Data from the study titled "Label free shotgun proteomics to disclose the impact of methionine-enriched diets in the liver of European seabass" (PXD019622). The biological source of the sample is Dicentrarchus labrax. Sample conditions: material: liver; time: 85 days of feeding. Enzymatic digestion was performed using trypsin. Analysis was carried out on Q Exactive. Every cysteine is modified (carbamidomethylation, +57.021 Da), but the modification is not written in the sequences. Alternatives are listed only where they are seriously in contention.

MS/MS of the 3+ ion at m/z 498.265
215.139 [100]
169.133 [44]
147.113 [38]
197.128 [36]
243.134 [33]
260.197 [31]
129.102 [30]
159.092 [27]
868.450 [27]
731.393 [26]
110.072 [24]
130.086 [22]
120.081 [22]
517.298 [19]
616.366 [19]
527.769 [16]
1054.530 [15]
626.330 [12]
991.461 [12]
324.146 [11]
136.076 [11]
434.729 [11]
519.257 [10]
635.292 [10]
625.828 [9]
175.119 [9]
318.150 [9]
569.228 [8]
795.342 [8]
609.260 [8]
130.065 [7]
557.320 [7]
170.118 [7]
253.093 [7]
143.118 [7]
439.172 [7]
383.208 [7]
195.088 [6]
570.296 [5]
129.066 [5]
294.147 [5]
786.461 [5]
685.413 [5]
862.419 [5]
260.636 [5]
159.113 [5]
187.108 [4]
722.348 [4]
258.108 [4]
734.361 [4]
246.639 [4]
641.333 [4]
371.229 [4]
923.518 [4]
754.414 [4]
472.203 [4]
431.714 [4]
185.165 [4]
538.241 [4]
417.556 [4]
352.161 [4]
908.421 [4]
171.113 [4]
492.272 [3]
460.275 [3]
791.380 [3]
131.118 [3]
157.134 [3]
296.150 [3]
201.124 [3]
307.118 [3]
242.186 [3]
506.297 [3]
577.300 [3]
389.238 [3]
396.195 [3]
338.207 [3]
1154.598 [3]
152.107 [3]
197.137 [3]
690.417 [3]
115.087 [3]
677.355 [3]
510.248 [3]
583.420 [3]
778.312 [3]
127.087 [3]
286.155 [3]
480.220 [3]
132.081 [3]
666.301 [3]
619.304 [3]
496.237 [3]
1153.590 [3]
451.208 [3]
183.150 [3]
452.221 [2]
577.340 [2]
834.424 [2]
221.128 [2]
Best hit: LEPVWHDVGAELK (prob. 99%)
Modifications: none
Elemental formula: C69H105N17O20
Theoretical neutral mass: 1491.7722 Da
Explained intensity: 69%
Backbone bonds with an ion: 11 of 12
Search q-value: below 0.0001
Measured neutral mass: 1491.773 Da
Marked peaks:
mz,ion
147.113,y1+
260.197,y2+
389.238,y3+
460.275,y4+
517.298,y5+
616.366,y6+
731.393,y7+
868.450,y8+
434.729,y8++
1054.530,y9+
527.769,y9++
1153.590,y10+
577.300,y10++
625.828,y11++
417.556,y11+++
243.134,b2+
129.102,y1-H2O+
130.086,y1-NH3+
242.186,y2-H2O+
371.229,y3-H2O+
519.257,y9-NH3++
215.139,a2+
129.066,GA internal
169.133,PV-CO internal
197.128,PV internal
253.093,HD internal
258.108,GAE internal
286.155,VW internal
296.150,WH-CO internal
324.146,WH internal
352.161,HDV internal
383.208,PVW internal
439.172,WHD internal
538.241,VWHD internal
635.292,PVWHD internal
734.361,PVWHDV internal
110.072,H immonium
159.092,W immonium
626.330,y11++ M+1
1154.598,y10+ M+1